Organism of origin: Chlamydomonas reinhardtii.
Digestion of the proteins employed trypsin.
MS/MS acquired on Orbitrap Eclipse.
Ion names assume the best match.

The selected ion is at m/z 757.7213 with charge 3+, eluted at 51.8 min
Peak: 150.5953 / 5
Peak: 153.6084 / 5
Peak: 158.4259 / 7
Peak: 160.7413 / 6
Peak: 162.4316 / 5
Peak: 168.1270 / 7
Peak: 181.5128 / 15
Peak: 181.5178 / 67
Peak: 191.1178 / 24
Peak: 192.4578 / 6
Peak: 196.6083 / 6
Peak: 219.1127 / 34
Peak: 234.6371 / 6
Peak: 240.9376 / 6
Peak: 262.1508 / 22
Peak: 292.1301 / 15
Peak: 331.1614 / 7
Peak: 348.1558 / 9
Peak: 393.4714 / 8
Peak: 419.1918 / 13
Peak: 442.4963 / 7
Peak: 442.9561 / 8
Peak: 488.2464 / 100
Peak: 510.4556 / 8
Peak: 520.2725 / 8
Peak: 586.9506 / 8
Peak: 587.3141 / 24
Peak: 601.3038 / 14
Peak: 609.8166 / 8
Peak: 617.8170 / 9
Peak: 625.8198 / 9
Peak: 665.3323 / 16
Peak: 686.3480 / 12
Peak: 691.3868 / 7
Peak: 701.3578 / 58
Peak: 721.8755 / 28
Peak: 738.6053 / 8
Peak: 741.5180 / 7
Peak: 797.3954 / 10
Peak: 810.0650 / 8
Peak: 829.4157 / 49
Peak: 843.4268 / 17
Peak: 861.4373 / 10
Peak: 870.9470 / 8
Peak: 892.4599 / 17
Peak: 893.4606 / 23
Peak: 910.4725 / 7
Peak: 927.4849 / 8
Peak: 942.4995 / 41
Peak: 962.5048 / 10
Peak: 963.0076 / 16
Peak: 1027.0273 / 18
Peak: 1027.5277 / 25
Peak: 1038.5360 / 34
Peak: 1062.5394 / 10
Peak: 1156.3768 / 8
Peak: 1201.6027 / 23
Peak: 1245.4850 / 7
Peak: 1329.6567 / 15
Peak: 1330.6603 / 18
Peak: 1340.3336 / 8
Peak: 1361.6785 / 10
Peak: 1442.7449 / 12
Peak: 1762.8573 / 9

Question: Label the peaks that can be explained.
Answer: y4 488.2464 | y6 701.3578 | y7 829.4157 | y8 942.4995 | b9 1038.5360 | b2 219.1127 | b12++ 721.8755 | y17++ iso1 1027.5277 | y5 587.3141 | a2 191.1178 | b10 1201.6027 | y2 262.1508 | b11 iso1 1330.6603 | y17++ 1027.0273 | b15++ 892.4599 | y16++ iso1 963.0076 | b11++ 665.3323 | b11 1329.6567 | internal-QY 292.1301 | b10++ 601.3038 | b4 419.1918 | b12 1442.7449 | y11 1361.6785 | y14-H2O++ 861.4373 | b7 797.3954 | y16++ 962.5048 | y18++ 1062.5394 | b3 348.1558 | b8 910.4725

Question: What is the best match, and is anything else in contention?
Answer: FAEAIQHLQYQLQNVPESR
Confidence: almost certain, 99%

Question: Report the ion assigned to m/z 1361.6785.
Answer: The peak at m/z 1361.6785 is assigned to y11, which represents the last 11 residues (QYQLQNVPESR), charge 1+.

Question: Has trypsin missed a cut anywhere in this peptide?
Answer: Zero missed sites.

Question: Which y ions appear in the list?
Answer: y2, y4, y5, y6, y7, y8, y11, y16, y17 and y18.